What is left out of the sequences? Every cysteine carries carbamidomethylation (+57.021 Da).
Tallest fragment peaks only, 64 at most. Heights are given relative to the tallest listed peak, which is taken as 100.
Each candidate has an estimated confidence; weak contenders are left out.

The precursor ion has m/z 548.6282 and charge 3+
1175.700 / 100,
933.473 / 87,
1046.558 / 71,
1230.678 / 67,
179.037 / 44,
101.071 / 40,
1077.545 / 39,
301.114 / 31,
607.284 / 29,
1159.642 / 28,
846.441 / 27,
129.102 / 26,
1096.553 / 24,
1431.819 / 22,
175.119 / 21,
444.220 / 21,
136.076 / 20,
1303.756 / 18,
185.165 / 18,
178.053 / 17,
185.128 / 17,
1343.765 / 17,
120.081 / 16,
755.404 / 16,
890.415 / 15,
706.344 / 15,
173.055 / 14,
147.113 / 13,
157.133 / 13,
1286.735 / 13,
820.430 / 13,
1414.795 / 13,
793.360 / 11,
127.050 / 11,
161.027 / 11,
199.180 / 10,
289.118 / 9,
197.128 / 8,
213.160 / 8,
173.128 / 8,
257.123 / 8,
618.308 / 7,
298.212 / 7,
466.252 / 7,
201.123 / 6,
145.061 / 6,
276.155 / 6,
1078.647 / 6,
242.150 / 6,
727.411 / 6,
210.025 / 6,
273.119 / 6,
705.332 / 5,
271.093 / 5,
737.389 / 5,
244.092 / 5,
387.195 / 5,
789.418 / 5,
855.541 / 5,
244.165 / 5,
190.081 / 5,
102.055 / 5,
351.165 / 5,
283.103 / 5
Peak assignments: y(1) +R = 175.119; y(6) = 789.418; y(7) +G = 846.441; y(8) +S = 933.473; y(9) +I = 1046.558; y(10) +I = 1159.642; y(11) +A = 1230.678; y(12) +I = 1343.765; b(2) +GD = 173.055; b(3) +Q = 301.114; y(13)-18^2 = 727.411; b(3)-18 = 283.103; a(2) = 145.061; a(3) = 273.119; internal-IAI = 298.212; immonium Q = 101.071; immonium E = 102.055
Peptide call: GDQIAIISGTQEQKR
Assignment confidence: almost certain, 99%
Other possibilities: -
Theoretical neutral mass: 1642.8638 Da | Precursor mass error: -0.7 ppm | Explained intensity: 39% | Bonds covered: 9 of 14

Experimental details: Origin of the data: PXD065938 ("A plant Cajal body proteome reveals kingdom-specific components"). organism=Nicotiana benthamiana. Sample details: material: leaf nuclear fractions and isolated Cajal bodies; extract: fluorescence-activated sorted nuclei and particles, crosslink reversed; method: label-free, Orbitrap Exploris 480, top20 HCD; pooled peak list. Enzyme used for proteolysis: trypsin. Multiply charged fragments may be listed at their singly charged m/z, since the data were charge-deconvoluted.